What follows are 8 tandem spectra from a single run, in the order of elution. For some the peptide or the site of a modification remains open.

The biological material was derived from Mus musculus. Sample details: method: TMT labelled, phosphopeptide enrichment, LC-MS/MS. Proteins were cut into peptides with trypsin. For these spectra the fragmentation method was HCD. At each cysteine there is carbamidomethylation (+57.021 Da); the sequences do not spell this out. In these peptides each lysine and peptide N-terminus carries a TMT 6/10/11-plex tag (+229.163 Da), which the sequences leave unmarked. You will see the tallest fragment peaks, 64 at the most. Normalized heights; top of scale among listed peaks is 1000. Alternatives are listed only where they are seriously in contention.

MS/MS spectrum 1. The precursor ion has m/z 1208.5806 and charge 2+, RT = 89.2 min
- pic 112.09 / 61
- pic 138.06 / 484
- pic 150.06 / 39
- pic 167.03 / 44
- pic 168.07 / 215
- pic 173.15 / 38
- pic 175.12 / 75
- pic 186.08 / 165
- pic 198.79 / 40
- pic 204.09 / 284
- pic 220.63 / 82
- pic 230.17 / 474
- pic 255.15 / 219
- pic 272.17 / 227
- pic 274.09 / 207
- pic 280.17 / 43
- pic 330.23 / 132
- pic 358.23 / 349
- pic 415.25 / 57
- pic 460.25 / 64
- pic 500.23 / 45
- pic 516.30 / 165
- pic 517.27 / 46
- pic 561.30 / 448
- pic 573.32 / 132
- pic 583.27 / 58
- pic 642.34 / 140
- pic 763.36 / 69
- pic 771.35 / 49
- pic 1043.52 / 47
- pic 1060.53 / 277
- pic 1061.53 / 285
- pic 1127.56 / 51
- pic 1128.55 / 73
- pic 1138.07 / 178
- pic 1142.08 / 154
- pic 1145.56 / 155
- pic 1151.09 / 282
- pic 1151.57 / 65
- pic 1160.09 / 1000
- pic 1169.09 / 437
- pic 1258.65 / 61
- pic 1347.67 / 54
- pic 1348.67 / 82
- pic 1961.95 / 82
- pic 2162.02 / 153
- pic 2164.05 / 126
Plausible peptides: {"QGTGS[Phospho]LSESSIPSISDTSTPR": "favoured", "QGTGSLS[Phospho]ESSIPSISDTSTPR": "outside chance"}
Too few site-determining ions to place the modification firmly.
Protein match: Voltage-dependent R-type calcium channel subunit alpha-1E (Cacna1e, Q61290)
Measured neutral mass: 2415.147 Da
Peak labels for the first candidate: R-17 immonium (112.09) | y1 (175.12) | intact tag (230.17) | y2-17 (255.15) | y2 (272.17) | a1 (330.23) | b1 (358.23) | b2 (415.25) | y4 (460.25) | int. PSISD (500.23) | b3 (516.30) | y5 (561.30) | b4 (573.32) | b5-98 (642.34) | y7 (763.36) | y10-17 (1043.52) | y10 (1060.53) | y10 13C (1061.53) | b10-98 (1145.56) | b11-98 (1258.65) | y13 (1347.67) | y13 13C (1348.67)

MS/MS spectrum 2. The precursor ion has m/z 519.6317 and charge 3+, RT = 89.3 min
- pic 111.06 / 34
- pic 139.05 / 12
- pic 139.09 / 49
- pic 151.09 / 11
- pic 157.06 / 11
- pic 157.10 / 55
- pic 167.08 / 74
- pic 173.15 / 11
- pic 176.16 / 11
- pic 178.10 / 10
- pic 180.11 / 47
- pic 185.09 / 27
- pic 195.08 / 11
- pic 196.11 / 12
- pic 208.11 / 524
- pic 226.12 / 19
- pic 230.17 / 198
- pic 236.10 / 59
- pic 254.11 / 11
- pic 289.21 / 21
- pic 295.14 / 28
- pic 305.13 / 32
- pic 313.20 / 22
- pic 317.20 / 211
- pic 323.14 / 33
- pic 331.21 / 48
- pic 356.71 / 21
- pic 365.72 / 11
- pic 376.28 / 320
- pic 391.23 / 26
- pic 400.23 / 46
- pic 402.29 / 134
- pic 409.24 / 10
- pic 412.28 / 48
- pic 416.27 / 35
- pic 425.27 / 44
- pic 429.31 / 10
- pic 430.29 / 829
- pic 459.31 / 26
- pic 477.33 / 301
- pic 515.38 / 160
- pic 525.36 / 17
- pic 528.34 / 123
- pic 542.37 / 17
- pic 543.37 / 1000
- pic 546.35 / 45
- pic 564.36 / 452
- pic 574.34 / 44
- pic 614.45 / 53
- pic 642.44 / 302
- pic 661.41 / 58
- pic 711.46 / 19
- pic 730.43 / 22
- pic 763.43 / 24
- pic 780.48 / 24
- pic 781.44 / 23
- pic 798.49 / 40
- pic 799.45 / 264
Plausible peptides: {"SLLVSS[Phospho]PSTK": "probable", "SLLVS[Phospho]SPSTK": "outside chance"}
Too few site-determining ions to place the modification firmly.
Elemental formula: C60[13C]8H120N13[15N]2O23P
Mass error: +6.7 ppm
Share of listed intensity explained: 73%
Protein match: Rho GTPase-activating protein 32 (Arhgap32, Q811P8)
Measured neutral mass: 1555.873 Da
Peak labels for the first candidate: int. PS-28 (157.10) | int. PS-18 (167.08) | int. PS (185.09) | intact tag (230.17) | a1 (289.21) | b1 (317.20) | y4^2+ (331.21) | y5-98^2+ (365.72) | y1 (376.28) | a2 (402.29) | y6-98^2+ (409.24) | b2-18 (412.28) | b2 (430.29) | y2-18 (459.31) | y2 (477.33) | a3 (515.38) | b3-18 (525.36) | b3 (543.37) | y3-18 (546.35) | y3 (564.36) | a4 (614.45) | b4 (642.44) | y4 (661.41) | b5-18 (711.46) | y5-98 (730.43) | b6-98 (798.49)

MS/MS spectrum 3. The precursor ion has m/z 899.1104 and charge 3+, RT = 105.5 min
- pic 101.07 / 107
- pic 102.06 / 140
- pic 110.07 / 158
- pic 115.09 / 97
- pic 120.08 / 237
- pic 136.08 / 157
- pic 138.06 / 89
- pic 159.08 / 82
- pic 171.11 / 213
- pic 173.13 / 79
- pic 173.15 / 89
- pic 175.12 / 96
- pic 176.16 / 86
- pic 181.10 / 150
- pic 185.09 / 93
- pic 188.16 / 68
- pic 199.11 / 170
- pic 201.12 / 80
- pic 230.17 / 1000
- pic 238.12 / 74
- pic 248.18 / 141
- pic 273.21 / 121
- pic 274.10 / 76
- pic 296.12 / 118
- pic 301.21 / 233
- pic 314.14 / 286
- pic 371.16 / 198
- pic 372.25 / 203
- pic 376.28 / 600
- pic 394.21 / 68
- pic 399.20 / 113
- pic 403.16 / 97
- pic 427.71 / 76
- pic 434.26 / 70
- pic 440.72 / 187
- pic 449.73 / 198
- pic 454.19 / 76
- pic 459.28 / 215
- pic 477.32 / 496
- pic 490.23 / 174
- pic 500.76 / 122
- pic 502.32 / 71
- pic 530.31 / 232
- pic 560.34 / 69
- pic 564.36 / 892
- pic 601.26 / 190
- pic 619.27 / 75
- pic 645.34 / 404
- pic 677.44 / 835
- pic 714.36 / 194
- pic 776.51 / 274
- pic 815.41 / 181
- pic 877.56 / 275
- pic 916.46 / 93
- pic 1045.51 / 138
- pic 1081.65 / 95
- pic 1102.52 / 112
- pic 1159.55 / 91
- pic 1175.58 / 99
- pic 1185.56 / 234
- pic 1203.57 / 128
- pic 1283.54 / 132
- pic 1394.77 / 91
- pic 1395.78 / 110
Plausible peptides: {"AASADS[Phospho]TTEGTPTDGFTVLSTK": "uncertain", "AASADST[Phospho]TEGTPTDGFTVLSTK": "outside chance", "AASADSTT[Phospho]EGTPTDGFTVLSTK": "outside chance"}
Too few site-determining ions to place the modification firmly.
Protein match: Core histone macro-H2A.1 (Macroh2a1, Q9QZQ8)
Measured neutral mass: 2694.309 Da
Peak labels for the first candidate: E immonium (102.06) | F immonium (120.08) | int. AS (159.08) | int. TP-28 (171.11) | int. TV-28 (173.13) | int. TP-18 (181.10) | int. TP (199.11) | int. TV (201.12) | intact tag (230.17) | a1 (273.21) | int. SAD (274.10) | int. PTD-18 (296.12) | b1 (301.21) | int. PTD (314.14) | int. PTDG (371.16) | b2 (372.25) | y1 (376.28) | b3 (459.28) | y2 (477.32) | a4 (502.32) | b4 (530.31) | y3 (564.36) | int. PTDGFT (619.27) | b5 (645.34) | y4 (677.44) | b6-98 (714.36) | y5 (776.51) | b7-98 (815.41) | y6 (877.56) | b8-98 (916.46) | b9-98 (1045.51) | y8 (1081.65) | b10-98 (1102.52) | b11-98 (1203.57) | b11-18 (1283.54) | y11 (1394.77) | y11 13C (1395.78)

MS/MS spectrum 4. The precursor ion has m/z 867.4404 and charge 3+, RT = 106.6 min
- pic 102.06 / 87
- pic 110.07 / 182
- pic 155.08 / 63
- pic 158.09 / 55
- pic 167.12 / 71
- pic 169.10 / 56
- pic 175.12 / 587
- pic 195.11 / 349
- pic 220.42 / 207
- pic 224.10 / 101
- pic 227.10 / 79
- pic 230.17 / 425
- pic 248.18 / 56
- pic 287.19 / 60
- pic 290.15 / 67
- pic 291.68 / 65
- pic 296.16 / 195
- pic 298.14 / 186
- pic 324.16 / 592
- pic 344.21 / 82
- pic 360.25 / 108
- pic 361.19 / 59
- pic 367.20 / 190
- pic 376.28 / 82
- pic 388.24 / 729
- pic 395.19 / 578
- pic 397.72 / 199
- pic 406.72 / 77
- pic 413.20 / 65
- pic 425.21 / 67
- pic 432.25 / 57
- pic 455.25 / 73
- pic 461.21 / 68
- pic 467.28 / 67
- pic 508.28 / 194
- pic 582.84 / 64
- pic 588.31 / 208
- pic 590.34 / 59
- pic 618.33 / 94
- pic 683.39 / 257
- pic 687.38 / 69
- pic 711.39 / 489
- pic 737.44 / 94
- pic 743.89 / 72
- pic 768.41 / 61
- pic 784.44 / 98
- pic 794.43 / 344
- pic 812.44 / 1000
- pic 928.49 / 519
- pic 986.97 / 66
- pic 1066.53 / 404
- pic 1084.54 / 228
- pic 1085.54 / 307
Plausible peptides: {"GTPPETPPEALVSS[Phospho]PGSVVQADR": "favoured", "GTPPETPPEALVS[Phospho]SPGSVVQADR": "outside chance"}
Too few site-determining ions to place the modification firmly.
Protein match: AP-4 complex accessory subunit RUSC1 (Rusc1, Q8BG26)
Measured neutral mass: 2599.299 Da
Peak labels for the first candidate: E immonium (102.06) | int. PG (155.08) | y1-17 (158.09) | int. PP-28 (167.12) | y1 (175.12) | int. PP (195.11) | int. PE (227.10) | intact tag (230.17) | b1 (287.19) | y2 (290.15) | int. TPP (296.16) | int. PEA (298.14) | int. PPE (324.16) | a2 (360.25) | y3 (361.19) | b2 (388.24) | int. PPEA (395.19) | int. TPPE (425.21) | b3-18 (467.28) | int. PPEAL (508.28) | y5 (588.31) | a5 (683.39) | y6 (687.38) | b5 (711.39) | a6 (784.44) | b6-18 (794.43) | b6 (812.44) | y9 (928.49) | y11-98 (1084.54) | y11-98 13C (1085.54)

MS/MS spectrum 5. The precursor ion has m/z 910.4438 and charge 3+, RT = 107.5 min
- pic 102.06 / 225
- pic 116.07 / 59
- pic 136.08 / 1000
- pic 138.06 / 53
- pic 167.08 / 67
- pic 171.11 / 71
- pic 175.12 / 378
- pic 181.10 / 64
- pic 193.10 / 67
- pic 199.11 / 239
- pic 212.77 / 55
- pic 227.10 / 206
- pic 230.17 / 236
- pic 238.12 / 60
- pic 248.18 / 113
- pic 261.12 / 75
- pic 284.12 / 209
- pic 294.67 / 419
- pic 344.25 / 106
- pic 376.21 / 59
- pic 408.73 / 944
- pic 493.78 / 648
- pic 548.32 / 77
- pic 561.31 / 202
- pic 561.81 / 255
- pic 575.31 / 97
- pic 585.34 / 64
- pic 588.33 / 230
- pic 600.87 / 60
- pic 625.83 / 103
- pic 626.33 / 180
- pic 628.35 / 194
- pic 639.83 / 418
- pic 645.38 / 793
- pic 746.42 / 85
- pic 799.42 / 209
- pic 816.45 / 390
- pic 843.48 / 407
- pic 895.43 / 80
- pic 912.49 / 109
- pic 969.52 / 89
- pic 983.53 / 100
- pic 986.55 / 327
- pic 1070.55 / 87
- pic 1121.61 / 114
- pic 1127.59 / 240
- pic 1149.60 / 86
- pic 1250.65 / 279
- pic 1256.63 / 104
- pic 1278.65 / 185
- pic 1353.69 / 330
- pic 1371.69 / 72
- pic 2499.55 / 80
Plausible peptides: {"RSDLDLGYEPEGSAS[Phospho]PTPPYLR": "secure"}
Elemental formula: C114[13C]4H183N29[15N]O42P
Mass error: +5.4 ppm
Share of listed intensity explained: 82%
Protein match: Axin-1 (Axin1, O35625)
Measured neutral mass: 2728.310 Da
Peak labels: E immonium (102.06) | Y immonium (136.08) | int. LG (171.11) | y1 (175.12) | int. PT-18 (181.10) | int. PT (199.11) | int. EP (227.10) | intact tag (230.17) | int. PY (261.12) | int. PEG (284.12) | b3^2+ (294.67) | b5^2+ (408.73) | b7^2+ (493.78) | y4 (548.32) | b8^2+ (575.31) | b3 (588.33) | y5-17 (628.35) | b9^2+ (639.83) | y5 (645.38) | y6 (746.42) | b5-17 (799.42) | b5 (816.45) | y7 (843.48) | b6-17 (912.49) | b7-17 (969.52) | y9-98 (983.53) | b7 (986.55) | a8 (1121.61) | y11-98 (1127.59) | b8 (1149.60) | y12-98 (1256.63) | b9 (1278.65) | y13-98 (1353.69)

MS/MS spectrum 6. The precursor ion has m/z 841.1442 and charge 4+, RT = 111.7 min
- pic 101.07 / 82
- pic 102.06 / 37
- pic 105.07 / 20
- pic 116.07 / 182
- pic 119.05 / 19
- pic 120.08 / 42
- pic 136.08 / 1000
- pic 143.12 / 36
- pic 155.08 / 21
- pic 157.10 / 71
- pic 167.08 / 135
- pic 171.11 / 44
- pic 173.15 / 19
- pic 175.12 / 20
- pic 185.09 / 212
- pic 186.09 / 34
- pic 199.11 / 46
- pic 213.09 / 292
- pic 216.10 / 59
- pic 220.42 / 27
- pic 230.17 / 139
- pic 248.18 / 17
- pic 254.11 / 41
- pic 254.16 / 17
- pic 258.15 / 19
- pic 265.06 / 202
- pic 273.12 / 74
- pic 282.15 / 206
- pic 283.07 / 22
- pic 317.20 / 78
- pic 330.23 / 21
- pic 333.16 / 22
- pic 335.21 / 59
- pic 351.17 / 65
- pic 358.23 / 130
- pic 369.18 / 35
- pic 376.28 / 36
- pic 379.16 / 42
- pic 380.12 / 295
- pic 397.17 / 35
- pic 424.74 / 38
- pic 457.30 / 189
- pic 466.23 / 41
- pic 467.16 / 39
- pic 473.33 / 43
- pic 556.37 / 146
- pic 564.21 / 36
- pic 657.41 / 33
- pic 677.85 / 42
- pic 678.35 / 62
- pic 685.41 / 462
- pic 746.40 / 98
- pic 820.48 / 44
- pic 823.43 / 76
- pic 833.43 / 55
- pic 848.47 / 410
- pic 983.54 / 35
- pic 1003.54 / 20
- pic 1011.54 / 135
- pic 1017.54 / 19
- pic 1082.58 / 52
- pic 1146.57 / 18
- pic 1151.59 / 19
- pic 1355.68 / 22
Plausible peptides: {"QVVEYYASQGIS[Phospho]PGAPRPSTPAMTPSPS[Phospho]P": "outside chance", "QVVEYYASQGISPGAPRPST[Phospho]PAMTPSPS[Phospho]P": "outside chance", "QVVEYYASQGISPGAPRPSTPAMT[Phospho]PSPS[Phospho]P": "outside chance", "QVVEYYASQGISPGAPRPS[Phospho]TPAMTPSPS[Phospho]P": "outside chance"}
Too few site-determining ions to place the modification firmly.
Protein match: Copine-6 (Cpne6, Q9Z140)
Measured neutral mass: 3360.548 Da
Peak labels for the first candidate: Q immonium (101.07) | E immonium (102.06) | y1 (116.07) | Y immonium (136.08) | int. GI-28 (143.12) | int. PG (155.08) | int. GI (171.11) | y2-98 (185.09) | int. QG (186.09) | int. TP (199.11) | int. SQ (216.10) | intact tag (230.17) | int. PR (254.16) | y2-18 (265.06) | int. SQG (273.12) | y3-98 (282.15) | y2 (283.07) | a1 (330.23) | b1 (358.23) | y4-98 (369.18) | y3 (380.12) | b2 (457.30) | y5-98 (466.23) | y4 (467.16) | b3 (556.37) | y5 (564.21) | a4 (657.41) | b4 (685.41) | a5 (820.48) | b5 (848.47) | a6 (983.54) | b6 (1011.54) | b7 (1082.58) | b8-18 (1151.59)

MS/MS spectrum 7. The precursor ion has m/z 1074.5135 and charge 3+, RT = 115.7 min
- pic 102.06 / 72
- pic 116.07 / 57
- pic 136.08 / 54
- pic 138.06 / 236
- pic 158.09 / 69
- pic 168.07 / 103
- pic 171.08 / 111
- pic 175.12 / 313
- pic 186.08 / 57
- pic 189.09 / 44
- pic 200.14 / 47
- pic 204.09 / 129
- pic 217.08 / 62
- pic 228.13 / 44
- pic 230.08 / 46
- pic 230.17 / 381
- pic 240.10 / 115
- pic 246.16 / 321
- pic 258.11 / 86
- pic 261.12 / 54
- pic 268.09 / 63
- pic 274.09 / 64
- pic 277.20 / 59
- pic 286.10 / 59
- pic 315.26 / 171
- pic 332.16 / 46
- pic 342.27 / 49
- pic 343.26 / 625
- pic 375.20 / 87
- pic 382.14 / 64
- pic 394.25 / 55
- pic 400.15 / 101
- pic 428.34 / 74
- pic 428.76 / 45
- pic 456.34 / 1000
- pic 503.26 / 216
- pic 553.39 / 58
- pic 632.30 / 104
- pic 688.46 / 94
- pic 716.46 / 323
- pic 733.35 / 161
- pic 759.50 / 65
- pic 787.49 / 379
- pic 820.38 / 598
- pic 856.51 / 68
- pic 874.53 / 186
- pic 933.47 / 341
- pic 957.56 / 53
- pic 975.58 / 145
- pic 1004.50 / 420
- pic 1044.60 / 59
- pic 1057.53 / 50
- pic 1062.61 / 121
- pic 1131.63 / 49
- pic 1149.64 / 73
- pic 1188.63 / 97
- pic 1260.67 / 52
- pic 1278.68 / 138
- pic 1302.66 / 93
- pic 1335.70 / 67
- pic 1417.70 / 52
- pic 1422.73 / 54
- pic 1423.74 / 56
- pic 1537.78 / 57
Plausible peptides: {"ILPYASTSSEGSNST[Phospho]DNIAALSTEQEAR": "uncertain", "ILPYASTSSEGSNS[Phospho]TDNIAALSTEQEAR": "uncertain", "ILPYASTSSEGS[Phospho]NSTDNIAALSTEQEAR": "outside chance"}
Too few site-determining ions to place the modification firmly.
Protein match: NHS-like protein 2 (Nhsl2, B1AXH1)
Measured neutral mass: 3220.519 Da
Peak labels for the first candidate: E immonium (102.06) | Y immonium (136.08) | y1-17 (158.09) | int. ST-18 (171.08) | y1 (175.12) | int. ST (189.09) | int. NI-28 (200.14) | int. SE (217.08) | int. NI (228.13) | int. DN (230.08) | intact tag (230.17) | int. EQ-18 (240.10) | y2 (246.16) | int. EQ (258.11) | int. PY (261.12) | a1 (315.26) | int. PYA (332.16) | b1 (343.26) | y3 (375.20) | a2 (428.34) | b2 (456.34) | y4 (503.26) | b3 (553.39) | y5 (632.30) | a4 (688.46) | b4 (716.46) | y6 (733.35) | a5 (759.50) | b5 (787.49) | y7 (820.38) | b6-18 (856.51) | b6 (874.53) | y8 (933.47) | b7-18 (957.56) | b7 (975.58) | y9 (1004.50) | b8-18 (1044.60) | y10-18 (1057.53) | b8 (1062.61) | b9-18 (1131.63) | b9 (1149.64) | y11 (1188.63) | b10-18 (1260.67) | b10 (1278.68) | y12 (1302.66) | b11 (1335.70) | y13 (1417.70) | b12 (1422.73) | b12 13C (1423.74)

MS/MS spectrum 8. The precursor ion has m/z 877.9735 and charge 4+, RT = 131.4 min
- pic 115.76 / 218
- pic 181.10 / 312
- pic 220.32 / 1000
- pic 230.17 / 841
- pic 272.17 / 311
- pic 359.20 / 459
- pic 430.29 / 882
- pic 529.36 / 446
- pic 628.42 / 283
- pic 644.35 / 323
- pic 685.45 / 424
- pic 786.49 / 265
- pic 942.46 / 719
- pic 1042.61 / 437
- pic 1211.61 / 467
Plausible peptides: {"SLVVGTPS[Phospho]PTLSRPLSPLSVPTAGNSPLDSPR": "uncertain", "SLVVGTPSPTLSRPLS[Phospho]PLSVPTAGNSPLDSPR": "outside chance", "SLVVGTPSPTLSRPLSPLS[Phospho]VPTAGNSPLDSPR": "outside chance", "SLVVGTPSPTLS[Phospho]RPLSPLSVPTAGNSPLDSPR": "outside chance"}
Too few site-determining ions to place the modification firmly.
Protein match: Microtubule-associated serine/threonine-protein kinase 3 (Mast3, Q3U214)
Measured neutral mass: 3507.865 Da
Peak labels for the first candidate: intact tag (230.17) | y2 (272.17) | y3 (359.20) | b2 (430.29) | b3 (529.36) | b4 (628.42) | b5 (685.45) | b6 (786.49) | y9 (942.46) | y12 (1211.61)